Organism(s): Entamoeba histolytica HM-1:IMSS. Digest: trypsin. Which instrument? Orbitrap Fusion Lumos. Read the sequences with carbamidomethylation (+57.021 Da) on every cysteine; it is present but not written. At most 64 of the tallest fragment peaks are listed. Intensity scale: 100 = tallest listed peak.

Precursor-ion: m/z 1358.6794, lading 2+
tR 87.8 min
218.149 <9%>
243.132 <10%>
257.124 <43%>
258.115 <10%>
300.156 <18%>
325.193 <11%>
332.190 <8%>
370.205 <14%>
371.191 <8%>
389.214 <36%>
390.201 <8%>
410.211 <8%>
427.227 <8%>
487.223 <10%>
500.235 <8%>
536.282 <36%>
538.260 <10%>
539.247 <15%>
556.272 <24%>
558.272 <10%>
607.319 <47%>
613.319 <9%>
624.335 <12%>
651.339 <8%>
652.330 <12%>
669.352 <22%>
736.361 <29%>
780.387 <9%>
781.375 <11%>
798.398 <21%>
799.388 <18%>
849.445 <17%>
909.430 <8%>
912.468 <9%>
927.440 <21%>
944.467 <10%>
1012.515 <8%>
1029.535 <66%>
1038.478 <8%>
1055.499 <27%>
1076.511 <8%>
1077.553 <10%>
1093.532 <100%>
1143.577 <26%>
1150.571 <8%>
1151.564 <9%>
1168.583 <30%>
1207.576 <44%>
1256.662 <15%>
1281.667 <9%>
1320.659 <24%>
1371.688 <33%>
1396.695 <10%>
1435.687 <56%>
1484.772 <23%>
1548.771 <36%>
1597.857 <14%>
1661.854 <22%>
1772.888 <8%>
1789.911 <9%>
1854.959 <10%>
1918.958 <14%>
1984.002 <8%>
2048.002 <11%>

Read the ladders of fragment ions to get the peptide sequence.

From precursor m/z 1358.6794 and charge 2+, the neutral mass comes to 2715.344 Da.

With water plus a proton (19.018) as the starting point, the y ladder from the C-terminus reads:
y2 218.149: +199.131 = a gap that fits A + K (order open)
y3 332.190: +114.041 = N
y4 389.214: +57.024 = G
y5 536.282: +147.068 = F
y6 607.319: +71.037 = A
y7 736.361: +129.042 = E
y8 849.445: +113.084 = L/I
y10 1093.532: +244.087 = a gap that fits D + E, or M(+15.99) + P (order open)
y11 1207.576: +114.044 = N
y12 1320.659: +113.083 = L/I
y13 1435.687: +115.028 = D
y14 1548.771: +113.084 = L/I
y15 1661.854: +113.083 = L/I
y16 1789.911: +128.057 = Q
y17 1918.958: +129.047 = E
y18 2048.002: +129.044 = E
From the end of the y ladder to the whole peptide (MH+): 668.35 = a gap (residues unknown)

Beginning at a proton (1.007), read the b ions from the N-terminus:
b? 257.124: +256.117 = tentatively Q + Q
b? 370.205: +113.081 = L/I
b? 427.227: +57.022 = G
b? 556.272: +129.045 = E
b? 669.352: +113.080 = L/I
b? 798.398: +129.046 = E
b? 927.440: +129.042 = E
b? 1055.499: +128.059 = Q
b? 1168.583: +113.084 = L/I
b? 1281.667: +113.084 = L/I
b? 1396.695: +115.028 = D

The steps fix [gap 256.117]LGELEEQLLDLN[gap 244.087]LEAFGN[gap 199.131], where a mass stands for residues that they leave open. L = Leu or Ile.

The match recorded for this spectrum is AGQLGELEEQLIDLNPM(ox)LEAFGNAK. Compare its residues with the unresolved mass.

Gap 256.117 -> AGQ (256.117)
Gap 244.087 -> PM(ox) (244.088)
Gap 199.131 -> AK (199.132)
Its calculated mass is 2715.343 Da, and the precursor gives 2715.344.

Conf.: secure, 99%
Annotated peaks: 218.149 = y2, 243.132 = int EL, 257.124 = b3, 300.156 = int LGE, 332.190 = y3, 370.205 = b4, 371.191 = int EQL, 389.214 = y4, 427.227 = b5, 487.223 = int PM(ox)LE, 500.235 = int LEEQ, 536.282 = y5, 538.260 = b6-H2O, 539.247 = b6-NH3, 556.272 = b6, 607.319 = y6, 651.339 = b7-H2O, 652.330 = b7-NH3, 669.352 = b7, 736.361 = y7, 780.387 = b8-H2O, 781.375 = b8-NH3, 798.398 = b8, 849.445 = y8, 909.430 = b9-H2O, 927.440 = b9, 1029.535 = y10-CH4SO, 1038.478 = b10-NH3, 1055.499 = b10, 1076.511 = y10-NH3, 1093.532 = y10, 1143.577 = y11-CH4SO, 1150.571 = b11-H2O, 1151.564 = b11-NH3, 1168.583 = b11, 1207.576 = y11, 1256.662 = y12-CH4SO, 1281.667 = b12, 1320.659 = y12, 1371.688 = y13-CH4SO, 1396.695 = b13, 1435.687 = y13, 1484.772 = y14-CH4SO, 1548.771 = y14, 1597.857 = y15-CH4SO, 1661.854 = y15, 1772.888 = y16-NH3, 1789.911 = y16, 1854.959 = y17-CH4SO, 1918.958 = y17, 1984.002 = y18-CH4SO, 2048.002 = y18